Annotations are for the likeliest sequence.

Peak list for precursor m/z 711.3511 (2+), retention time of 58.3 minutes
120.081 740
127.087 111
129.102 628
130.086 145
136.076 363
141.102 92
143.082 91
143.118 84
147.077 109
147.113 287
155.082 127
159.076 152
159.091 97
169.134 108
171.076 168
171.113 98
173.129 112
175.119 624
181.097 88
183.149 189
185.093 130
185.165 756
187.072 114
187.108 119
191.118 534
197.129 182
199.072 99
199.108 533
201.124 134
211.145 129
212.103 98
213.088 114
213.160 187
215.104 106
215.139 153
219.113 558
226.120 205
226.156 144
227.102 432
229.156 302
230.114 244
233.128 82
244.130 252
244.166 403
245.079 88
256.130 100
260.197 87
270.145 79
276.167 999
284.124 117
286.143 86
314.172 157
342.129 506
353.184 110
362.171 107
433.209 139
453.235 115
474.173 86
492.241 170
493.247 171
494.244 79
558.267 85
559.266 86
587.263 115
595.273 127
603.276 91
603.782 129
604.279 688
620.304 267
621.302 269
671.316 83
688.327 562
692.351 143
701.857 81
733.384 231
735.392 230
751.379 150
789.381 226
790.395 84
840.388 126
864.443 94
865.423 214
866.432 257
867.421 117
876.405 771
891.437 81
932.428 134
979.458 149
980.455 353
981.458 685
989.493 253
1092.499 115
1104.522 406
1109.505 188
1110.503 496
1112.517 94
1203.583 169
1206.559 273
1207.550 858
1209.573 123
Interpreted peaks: 120.081 [Imm-F]; 175.119 [y1]; 191.118 [a2]; 219.113 [b2]; 286.143 [STP internal]; 362.171 [FVD internal]; 433.209 [b4]; 688.327 [y6]; 789.381 [y7]; 876.405 [y8]; 989.493 [y9]; 1104.522 [y10]; 1203.583 [y11]
Best hit: AFVDLSTPTEADR (99%)
Modifications: none
Formula: C61H96N16O23
Calculated mass: 1420.6834 Da
Precursor error: +3.0 ppm
Intensity explained: 22%
Backbone bonds with an ion: 7 of 12
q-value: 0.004
Residues whose order the peaks leave open: A1-F2, P8-D12

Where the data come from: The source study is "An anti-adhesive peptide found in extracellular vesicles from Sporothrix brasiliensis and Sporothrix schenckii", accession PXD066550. The origin of the sample is Sporothrix sp. Digestion: trypsin. Recorded with HCD fragmentation (instrument: Orbitrap Exploris 480).